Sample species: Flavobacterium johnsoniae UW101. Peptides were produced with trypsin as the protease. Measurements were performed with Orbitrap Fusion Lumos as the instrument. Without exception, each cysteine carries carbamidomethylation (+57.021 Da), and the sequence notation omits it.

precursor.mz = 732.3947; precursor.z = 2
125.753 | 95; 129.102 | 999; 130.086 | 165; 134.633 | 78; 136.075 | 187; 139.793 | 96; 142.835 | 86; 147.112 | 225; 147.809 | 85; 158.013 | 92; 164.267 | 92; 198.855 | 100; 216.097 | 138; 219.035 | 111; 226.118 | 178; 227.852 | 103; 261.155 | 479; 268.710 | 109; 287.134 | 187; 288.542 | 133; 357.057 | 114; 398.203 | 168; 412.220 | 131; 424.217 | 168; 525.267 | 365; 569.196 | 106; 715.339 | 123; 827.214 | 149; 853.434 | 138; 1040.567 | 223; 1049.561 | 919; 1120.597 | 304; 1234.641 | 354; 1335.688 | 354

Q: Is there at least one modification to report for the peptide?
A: The answer is no.

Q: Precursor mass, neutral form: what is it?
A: 1462.775 Da, found by subtracting 1.00728 from the m/z and multiplying the difference by 2.

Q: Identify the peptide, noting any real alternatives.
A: KTNAPVNTITYNK
Probability correct: 0.99

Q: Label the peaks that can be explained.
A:
mz,ion
129.102,y1-18
130.086,y1-17
136.075,Y immonium
147.112,y1
216.097,internal-TN
261.155,y2
287.134,internal-TNA
398.203,b4-17
412.220,internal-PVNT
424.217,y3
525.267,y4
853.434,y7
1040.567,b10
1049.561,y9
1120.597,y10
1234.641,y11
1335.688,y12

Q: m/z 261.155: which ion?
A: m/z 261.155 corresponds to y2, i.e. the last 2 residues (NK), charge 1+.

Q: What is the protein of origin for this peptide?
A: RNA polymerase Rpb6 (Fjoh_3468, A5FE80), residues 5 to 17.

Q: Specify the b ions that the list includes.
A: b10.

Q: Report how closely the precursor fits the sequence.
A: Calculation gives m/z 732.3963, hence an error of -2.1 ppm.